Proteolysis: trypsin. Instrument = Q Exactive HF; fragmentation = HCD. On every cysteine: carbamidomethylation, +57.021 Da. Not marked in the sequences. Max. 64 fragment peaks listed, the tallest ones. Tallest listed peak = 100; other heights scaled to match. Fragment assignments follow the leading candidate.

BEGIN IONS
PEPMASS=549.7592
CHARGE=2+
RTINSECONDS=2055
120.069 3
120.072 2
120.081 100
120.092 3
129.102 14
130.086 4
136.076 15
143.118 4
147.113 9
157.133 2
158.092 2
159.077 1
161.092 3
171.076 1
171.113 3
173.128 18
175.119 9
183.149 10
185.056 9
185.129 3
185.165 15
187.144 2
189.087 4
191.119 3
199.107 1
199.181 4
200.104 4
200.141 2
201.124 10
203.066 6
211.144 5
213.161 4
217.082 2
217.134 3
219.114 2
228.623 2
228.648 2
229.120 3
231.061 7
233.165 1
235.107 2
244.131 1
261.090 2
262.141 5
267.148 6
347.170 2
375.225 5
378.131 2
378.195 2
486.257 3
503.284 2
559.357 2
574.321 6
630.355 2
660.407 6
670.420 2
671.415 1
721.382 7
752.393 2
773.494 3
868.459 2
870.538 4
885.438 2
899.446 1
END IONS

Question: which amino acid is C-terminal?
K (lysine).

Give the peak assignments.
147.11 = y1 +K; 262.14 = y2 +D; 375.23 = y3 +L; 503.28 = y4 +Q; 574.32 = y5 +A; 868.46 = y7 +FF; 231.06 = b2 +DD; 378.13 = b3 +F; 129.10 = y1-H2O; 130.09 = y1-NH3; 244.13 = y2-H2O; 486.26 = y4-NH3; 203.07 = a2; 191.12 = internal-FA-CO; 200.10 = internal-AQ; 201.12 = internal-LD-CO; 219.11 = internal-FA; 229.12 = internal-LD; 347.17 = internal-FAQ; 120.08 = imm(F)

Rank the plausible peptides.
DDFFAQLDK (confidence 99%)

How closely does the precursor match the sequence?
m/z calculated: 549.7587. Resulting error: +0.8 ppm.

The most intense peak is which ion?
m/z 120.081 is imm(F): the immonium ion of phenylalanine.

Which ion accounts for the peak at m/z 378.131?
m/z 378.131: b3, the first 3 residues (DDF), charge 1+.

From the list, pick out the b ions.
b2 and b3.